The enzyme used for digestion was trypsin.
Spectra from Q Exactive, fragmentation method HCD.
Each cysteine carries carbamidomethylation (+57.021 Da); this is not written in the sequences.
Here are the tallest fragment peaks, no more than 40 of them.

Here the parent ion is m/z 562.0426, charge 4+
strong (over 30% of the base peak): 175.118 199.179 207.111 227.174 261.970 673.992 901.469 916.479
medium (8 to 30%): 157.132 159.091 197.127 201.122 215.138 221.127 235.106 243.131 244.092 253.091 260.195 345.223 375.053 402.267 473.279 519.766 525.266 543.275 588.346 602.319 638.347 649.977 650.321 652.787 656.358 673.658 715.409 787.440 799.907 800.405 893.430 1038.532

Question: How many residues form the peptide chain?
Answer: The peptide is 19 residues long.

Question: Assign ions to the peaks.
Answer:
| m/z | ion |
|---|---|
| 175.118 | y1 |
| 345.223 | y3 |
| 473.279 | y4 |
| 602.319 | y5 |
| 715.409 | y6 |
| 901.469 | y8 |
| 1038.532 | y9 |
| 519.766 | y9²⁺ |
| 799.907 | y13²⁺ |
| 649.977 | y16³⁺ |
| 673.658 | y17³⁺ |
| 227.174 | b2 |
| 199.179 | a2 |
| 207.111 | internal AY-CO |
| 215.138 | internal EL-CO |
| 235.106 | internal AY |
| 243.131 | internal EL |
| 253.091 | internal DH |

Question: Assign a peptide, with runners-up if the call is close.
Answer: {"LLAYADHYLFHGELEQAVR": "99%"}

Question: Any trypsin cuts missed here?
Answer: No.

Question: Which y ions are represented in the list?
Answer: y1, y3, y4, y5, y6, y8, y9, y13, y16 and y17.